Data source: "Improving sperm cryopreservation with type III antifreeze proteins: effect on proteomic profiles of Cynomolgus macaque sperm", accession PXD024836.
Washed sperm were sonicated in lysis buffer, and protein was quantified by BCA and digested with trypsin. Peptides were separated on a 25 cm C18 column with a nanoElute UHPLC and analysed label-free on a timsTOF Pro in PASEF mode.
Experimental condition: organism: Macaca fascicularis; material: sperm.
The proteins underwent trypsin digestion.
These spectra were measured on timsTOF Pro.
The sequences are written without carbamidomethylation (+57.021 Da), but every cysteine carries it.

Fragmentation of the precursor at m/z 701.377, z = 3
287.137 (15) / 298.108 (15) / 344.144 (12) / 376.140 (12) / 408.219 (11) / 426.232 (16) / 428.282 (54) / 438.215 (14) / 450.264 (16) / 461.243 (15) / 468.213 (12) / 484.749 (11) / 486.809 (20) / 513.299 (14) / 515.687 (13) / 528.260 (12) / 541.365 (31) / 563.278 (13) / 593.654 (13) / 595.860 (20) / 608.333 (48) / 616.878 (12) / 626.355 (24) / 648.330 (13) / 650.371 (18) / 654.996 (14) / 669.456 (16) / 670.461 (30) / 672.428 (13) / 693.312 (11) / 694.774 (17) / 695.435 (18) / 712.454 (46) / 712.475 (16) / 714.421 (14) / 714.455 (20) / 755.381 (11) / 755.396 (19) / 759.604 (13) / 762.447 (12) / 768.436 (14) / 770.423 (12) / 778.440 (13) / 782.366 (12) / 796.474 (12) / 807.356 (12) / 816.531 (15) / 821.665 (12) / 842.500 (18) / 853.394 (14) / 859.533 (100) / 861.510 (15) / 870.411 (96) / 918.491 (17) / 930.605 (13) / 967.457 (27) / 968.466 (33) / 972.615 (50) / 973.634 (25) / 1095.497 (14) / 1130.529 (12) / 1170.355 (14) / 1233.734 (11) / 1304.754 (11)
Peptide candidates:
1. NPLTTVEDPYLFK[Carbamyl]LPALK (confidence 0.90)
Mods: carbamylation on K13; Backbone bonds with an ion: 10 of 17; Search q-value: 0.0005; Observed mass: 2101.109 Da; Stretches of unproven order: N1-T4, T5-V6, P15-K18
Fragment ions: 428.282: y4+; 541.365: y5+; 712.475: y6+; 859.533: y7+; 972.615: y8+; 486.809: y8++; 616.878: y10++; 426.232: b4+; 626.355: b6+; 755.396: b7+; 870.411: b8+; 967.457: b9+; 1130.529: b10+; 695.435: y6-NH3+; 842.500: y7-NH3+; 408.219: b4-H2O+; 608.333: b6-H2O+; 853.394: b8-NH3+; 344.144: internal VED